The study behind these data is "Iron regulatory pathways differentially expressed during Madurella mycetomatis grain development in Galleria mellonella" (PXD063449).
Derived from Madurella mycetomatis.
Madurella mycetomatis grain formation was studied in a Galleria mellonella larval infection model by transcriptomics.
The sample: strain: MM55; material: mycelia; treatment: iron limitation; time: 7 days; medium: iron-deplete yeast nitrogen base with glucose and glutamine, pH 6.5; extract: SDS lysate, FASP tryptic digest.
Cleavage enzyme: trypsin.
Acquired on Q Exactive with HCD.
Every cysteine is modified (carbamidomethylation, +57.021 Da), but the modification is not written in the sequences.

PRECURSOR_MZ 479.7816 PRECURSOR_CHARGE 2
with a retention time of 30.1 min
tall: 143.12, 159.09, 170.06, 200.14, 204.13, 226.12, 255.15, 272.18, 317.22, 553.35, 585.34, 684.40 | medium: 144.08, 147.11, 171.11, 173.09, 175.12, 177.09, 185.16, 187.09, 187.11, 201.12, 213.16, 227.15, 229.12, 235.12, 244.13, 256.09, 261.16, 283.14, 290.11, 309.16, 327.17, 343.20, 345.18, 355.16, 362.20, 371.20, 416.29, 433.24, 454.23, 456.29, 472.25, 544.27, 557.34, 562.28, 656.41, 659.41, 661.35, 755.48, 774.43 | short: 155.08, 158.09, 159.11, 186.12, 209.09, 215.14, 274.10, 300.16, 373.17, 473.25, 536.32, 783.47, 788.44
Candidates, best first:
1. GLEGSVVIGK [0.99]
Modifications: none; Chemical formula: C42H75N11O14; Calculated mass: 957.5495 Da; Mass error: -0.9 ppm; Intensity explained: 29%; Bonds covered: 6 of 9; Protein match: Heat shock protein 60 (MMYC01_201385, A0A175WCI9); Location: 487-496; Precursor neutral mass: 957.549 Da; Termini: one end was not made by the enzyme; Stretches of unproven order: G1-L2, G4-V6
Identified fragments:
- 143.12: a2
- 147.11: y1
- 171.11: b2
- 186.12: y2-H2O
- 187.11: y2-NH3
- 204.13: y2
- 226.12: GSV-H2O internal
- 244.13: GSV internal
- 256.09: EGS-H2O internal
- 274.10: EGS internal
- 317.22: y3
- 343.20: GSVV internal
- 373.17: EGSV internal
- 416.29: y4
- 659.41: y7